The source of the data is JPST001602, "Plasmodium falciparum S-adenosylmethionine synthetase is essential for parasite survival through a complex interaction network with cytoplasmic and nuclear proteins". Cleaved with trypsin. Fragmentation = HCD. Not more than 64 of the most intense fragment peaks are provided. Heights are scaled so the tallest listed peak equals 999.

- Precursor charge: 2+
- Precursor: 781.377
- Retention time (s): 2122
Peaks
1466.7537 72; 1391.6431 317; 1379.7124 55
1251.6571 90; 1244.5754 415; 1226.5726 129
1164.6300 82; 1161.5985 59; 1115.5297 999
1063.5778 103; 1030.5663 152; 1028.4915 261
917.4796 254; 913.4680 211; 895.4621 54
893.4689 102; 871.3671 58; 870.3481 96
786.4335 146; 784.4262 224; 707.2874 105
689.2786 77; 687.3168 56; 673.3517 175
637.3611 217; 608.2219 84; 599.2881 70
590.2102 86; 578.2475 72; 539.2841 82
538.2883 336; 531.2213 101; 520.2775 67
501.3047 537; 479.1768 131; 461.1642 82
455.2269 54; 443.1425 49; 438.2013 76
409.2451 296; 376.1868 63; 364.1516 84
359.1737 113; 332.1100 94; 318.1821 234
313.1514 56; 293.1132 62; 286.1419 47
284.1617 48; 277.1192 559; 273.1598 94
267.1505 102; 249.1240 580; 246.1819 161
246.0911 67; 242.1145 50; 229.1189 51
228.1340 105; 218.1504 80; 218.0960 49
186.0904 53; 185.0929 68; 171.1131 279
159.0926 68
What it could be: {"GIFESDEFVEYVK": 0.99}
Modifications: none
Theoretical neutral mass: 1560.7348 Da
Explained intensity: 59%
Cleavages seen: 10 of 12
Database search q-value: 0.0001
Order not fixed by the main ion series: G1-I2, V12-K13
Assigned peaks:
246.1819 y2
409.2451 y3
538.2883 y4
637.3611 y5
784.4262 y6
913.4680 y7
1028.4915 y8
1115.5297 y9
1244.5754 y10
1391.6431 y11
171.1131 b2
318.1821 b3
520.2775 y4-H2O
895.4621 y7-H2O
687.3168 y11-H2O²⁺
229.1189 VE internal
249.1240 FE-CO internal
277.1192 FE internal
293.1132 EY internal
332.1100 ESD internal
364.1516 FES internal
376.1868 EFV internal
479.1768 FESD internal
Apparently also in the isolation window: GDINMLMLGDPSVAK, charge 2, m/z 780.89; its peaks: y2 218.1504, b3 286.1419, y5 501.3047, b5 531.2213, y7 673.3517, y8 786.4335, y9 917.4796, y10 1030.5663, y11 1161.5985